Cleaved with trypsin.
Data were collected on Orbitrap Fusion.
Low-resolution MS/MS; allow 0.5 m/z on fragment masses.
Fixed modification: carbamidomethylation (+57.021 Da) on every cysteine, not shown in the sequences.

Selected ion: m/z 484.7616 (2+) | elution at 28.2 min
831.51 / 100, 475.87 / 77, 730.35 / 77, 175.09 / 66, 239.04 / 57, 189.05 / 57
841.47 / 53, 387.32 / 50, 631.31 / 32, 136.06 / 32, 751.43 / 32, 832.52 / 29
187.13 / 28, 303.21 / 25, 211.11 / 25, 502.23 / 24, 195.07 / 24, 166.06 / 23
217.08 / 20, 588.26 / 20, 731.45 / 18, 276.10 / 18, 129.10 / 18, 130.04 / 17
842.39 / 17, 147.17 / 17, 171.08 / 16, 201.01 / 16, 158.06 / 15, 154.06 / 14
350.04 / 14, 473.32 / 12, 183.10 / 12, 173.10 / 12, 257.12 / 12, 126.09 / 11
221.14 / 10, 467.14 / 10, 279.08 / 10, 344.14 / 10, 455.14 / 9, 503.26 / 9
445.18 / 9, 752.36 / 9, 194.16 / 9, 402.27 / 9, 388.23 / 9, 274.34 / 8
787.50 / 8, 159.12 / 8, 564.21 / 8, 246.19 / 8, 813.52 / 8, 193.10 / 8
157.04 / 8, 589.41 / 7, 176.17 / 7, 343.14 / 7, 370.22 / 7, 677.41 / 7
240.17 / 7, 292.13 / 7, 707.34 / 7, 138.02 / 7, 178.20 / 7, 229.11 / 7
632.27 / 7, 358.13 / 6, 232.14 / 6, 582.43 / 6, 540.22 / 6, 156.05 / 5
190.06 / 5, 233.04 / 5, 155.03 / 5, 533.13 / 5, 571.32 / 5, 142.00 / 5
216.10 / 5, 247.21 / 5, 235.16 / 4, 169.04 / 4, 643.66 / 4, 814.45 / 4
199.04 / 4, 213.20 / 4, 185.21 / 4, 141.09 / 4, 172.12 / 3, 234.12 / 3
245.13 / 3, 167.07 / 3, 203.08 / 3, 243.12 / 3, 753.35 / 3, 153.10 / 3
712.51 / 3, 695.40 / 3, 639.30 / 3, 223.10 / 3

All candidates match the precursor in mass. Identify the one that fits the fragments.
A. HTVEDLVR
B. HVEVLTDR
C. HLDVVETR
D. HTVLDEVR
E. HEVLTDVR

The answer is A, HTVEDLVR. Ion matches (b and y): 13 for A, 3 for B, 5 for C, 7 for D and 5 for E.

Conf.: 99%
Fragment ions:
157.04 → y1-H2O
158.06 → y1-NH3
175.09 → y1
211.11 → a2
221.14 → b2-H2O
239.04 → b2
257.12 → y2-NH3
370.22 → y3-NH3
387.32 → y3
388.23 → y3 13C
467.14 → b4
475.87 → precursor-H2O++
502.23 → y4
503.26 → y4 13C
564.21 → b5-H2O
631.31 → y5
632.27 → y5 13C
695.40 → b6
730.35 → y6
731.45 → y6 13C
831.51 → y7
832.52 → y7 13C